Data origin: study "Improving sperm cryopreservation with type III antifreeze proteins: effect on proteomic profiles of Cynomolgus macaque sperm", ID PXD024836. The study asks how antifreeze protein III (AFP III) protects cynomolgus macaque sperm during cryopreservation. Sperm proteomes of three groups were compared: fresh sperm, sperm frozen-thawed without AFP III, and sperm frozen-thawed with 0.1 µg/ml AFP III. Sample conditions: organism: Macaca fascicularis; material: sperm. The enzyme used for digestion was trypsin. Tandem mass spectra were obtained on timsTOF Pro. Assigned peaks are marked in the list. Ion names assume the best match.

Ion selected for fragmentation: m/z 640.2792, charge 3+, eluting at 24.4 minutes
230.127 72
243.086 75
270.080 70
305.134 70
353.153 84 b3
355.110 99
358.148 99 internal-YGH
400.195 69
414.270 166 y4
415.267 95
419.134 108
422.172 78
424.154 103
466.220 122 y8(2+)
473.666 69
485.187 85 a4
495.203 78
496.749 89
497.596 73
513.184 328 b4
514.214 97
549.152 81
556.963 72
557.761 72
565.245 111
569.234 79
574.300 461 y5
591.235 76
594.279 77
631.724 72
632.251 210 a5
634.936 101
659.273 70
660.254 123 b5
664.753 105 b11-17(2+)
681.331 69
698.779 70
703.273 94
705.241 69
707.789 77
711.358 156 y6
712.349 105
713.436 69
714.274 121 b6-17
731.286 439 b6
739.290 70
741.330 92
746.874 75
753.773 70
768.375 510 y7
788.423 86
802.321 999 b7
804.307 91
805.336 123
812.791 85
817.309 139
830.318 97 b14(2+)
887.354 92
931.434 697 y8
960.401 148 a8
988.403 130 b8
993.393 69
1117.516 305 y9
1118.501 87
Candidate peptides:
1) HSQC[+57.0215]FAAWYGHC[+57.0215]PGLK, probability 99%
Modifications: carbamidomethylation on C4 and carbamidomethylation on C12
Monoisotopic mass: 1917.8403 Da
Error: -12.8 ppm
Intensity explained: 59%
Bonds covered: 11 of 15
Order taken from the database: H1-Q3, P13-G14, L15-K16